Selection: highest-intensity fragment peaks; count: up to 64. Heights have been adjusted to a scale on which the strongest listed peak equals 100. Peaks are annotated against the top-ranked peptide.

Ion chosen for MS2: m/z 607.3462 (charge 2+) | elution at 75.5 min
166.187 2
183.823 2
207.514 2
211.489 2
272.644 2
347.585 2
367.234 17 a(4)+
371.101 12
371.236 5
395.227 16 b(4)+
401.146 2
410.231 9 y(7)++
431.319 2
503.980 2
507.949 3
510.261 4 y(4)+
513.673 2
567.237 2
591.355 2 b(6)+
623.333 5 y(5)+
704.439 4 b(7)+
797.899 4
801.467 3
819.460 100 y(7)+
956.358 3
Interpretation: (pyro)-QGLLPVLESFK
Confidence: 90%
Modifications: cyclisation to pyroglutamate on the N-terminus
Intensity explained: 75%
Bonds covered: 3 of 10
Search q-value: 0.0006
Protein: Apolipoprotein A-I (APOA1, P02647)
Residues: 240-250

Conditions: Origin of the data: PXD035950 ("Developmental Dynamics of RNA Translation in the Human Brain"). The sample derives from Homo sapiens. Sample conditions: material: cerebral cortex; time: adult. Enzyme: trypsin. Instrument = LTQ Orbitrap Velos; fragmentation = CID.